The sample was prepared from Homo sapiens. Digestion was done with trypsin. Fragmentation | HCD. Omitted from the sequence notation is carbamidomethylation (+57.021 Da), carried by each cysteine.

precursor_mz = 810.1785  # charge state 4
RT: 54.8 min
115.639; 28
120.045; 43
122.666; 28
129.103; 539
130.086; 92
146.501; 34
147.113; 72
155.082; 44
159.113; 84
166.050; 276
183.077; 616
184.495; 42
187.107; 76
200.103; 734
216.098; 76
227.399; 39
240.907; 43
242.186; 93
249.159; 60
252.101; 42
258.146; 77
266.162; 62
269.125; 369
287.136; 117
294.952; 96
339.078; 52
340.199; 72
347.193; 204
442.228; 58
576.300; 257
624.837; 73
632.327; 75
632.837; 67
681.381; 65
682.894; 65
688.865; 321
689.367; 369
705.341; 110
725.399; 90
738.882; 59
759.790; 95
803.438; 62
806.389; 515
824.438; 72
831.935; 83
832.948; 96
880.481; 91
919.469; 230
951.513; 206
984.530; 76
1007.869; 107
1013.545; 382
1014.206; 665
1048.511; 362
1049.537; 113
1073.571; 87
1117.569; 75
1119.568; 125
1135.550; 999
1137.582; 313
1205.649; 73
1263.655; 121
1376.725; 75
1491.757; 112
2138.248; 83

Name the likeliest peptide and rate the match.
AQSVSQINHKLEAQLVDLKSELTETQAEK
Chance of being right: 99%

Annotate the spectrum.
y(1)+ at 147.113 | y(3)+ at 347.193 | y(5)+ at 576.300 | y(6)+ at 705.341 | y(7)+ at 806.389 | y(8)+ at 919.469 | y(9)+ at 1048.511 | y(10)+ at 1135.550 | y(11)+ at 1263.655 | y(11)++ at 632.327 | y(12)+ at 1376.725 | y(12)++ at 688.865 | y(13)+ at 1491.757 | y(21)++ at 1205.649 | y(25)+++ at 951.513 | y(26)+++ at 984.530 | y(27)+++ at 1013.545 | b(2)+ at 200.103 | b(3)+ at 287.136 | b(15)++ at 824.438 | y(1)-H2O+ at 129.103 | y(1)-NH3+ at 130.086 | y(2)-H2O+ at 258.146 | b(2)-NH3+ at 183.077 | b(3)-H2O+ at 269.125 | SV-CO internal at 159.113 | SV internal at 187.107 | QS internal at 216.098 | KL internal at 242.186 | HK internal at 266.162 | LEAQ internal at 442.228 | y(12)++ 13C at 689.367